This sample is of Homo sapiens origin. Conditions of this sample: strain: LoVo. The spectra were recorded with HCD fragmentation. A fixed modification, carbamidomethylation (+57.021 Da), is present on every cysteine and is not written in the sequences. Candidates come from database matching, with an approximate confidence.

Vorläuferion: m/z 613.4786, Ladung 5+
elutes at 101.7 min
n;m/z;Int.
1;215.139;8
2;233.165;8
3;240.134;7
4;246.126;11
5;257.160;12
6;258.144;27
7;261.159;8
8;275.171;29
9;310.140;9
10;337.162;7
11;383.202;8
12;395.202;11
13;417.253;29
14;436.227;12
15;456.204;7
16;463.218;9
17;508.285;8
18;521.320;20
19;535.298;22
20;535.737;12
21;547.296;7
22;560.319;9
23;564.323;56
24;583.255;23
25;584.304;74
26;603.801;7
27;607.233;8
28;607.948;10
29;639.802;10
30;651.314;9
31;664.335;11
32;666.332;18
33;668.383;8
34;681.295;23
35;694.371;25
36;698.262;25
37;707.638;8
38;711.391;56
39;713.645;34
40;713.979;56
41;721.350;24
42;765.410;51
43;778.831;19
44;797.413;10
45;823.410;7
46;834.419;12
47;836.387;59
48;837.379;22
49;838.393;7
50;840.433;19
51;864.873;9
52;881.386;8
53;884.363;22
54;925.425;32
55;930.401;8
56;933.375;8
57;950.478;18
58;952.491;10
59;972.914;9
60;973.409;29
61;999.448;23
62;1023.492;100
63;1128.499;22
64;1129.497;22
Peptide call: VTGHIWACPPSEGDDYIFHCHPPDQK, confident
Modifications: only the fixed ones
Mass error: +4.1 ppm
Species: Homo sapiens
Order not fixed by the main ion series: V1-G3, G13-Y16, F18-H19, P22-D24, Q25-K26
Annotation:
275.17 y2
584.30 y5
721.35 y6
881.39 y7
583.26 y9^2
639.80 y10^2
864.87 y14^2
972.91 y16^2
681.30 y17^3
713.65 y18^3
258.14 b3
395.20 b4
508.29 b5
694.37 b6
765.41 b7
383.20 b7^2
925.43 b8
463.22 b8^2
603.80 b11^2
930.40 b24^3
257.16 y2-H2O
240.13 b3-H2O
884.36 b16-H2O^2
310.14 int PPD
713.98 y18^3 13C